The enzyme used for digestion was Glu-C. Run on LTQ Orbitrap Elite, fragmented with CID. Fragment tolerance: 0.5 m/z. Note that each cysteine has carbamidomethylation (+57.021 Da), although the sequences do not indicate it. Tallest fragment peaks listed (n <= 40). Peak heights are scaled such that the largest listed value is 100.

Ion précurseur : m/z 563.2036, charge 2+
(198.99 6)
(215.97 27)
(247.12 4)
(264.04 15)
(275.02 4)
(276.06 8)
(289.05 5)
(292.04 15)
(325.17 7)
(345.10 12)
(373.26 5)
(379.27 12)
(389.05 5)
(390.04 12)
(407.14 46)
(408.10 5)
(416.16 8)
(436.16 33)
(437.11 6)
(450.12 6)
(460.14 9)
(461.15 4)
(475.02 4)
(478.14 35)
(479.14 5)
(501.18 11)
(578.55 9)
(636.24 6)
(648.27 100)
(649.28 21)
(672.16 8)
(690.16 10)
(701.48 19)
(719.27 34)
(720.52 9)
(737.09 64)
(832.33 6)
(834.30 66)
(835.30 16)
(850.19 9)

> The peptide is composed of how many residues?
9 residues.

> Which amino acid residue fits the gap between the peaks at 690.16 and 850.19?
The gap is 160.03, which matches cysteine (C) with carbamidomethylation, residue mass 160.03.

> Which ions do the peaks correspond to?
  648.27 y(5)
  834.30 y(7)
  407.14 b(3)
  478.14 b(4)
  719.27 y(6)
  436.16 y(3)
  649.28 y(5)+i
  835.30 y(7)+i
  264.04 a(2)
  292.04 b(2)
  390.04 b(3)-NH3
  690.16 b(6)
  460.14 b(4)-H2O
  850.19 b(7)
  276.06 y(2) or y(4)(2+)
  672.16 b(6)-H2O
  450.12 a(4)
  437.11 y(3)+i
  832.33 b(7)-H2O
  408.10 b(3)+i
  479.14 b(4)+i
  389.05 b(3)-H2O
  275.02 b(2)-NH3

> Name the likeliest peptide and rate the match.
#1 CMDAPDCKE [0.99]

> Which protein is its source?
Cytochrome b-c1 complex subunit 6 (qcr6, O42932), residues 157 to 165.

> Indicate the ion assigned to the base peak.
m/z 648.27 is identified as y(5), representing the last 5 residues (PDCKE), charge 1+.

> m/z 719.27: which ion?
For m/z 719.27, the assignment is y(6): the last 6 residues (APDCKE), charge 1+.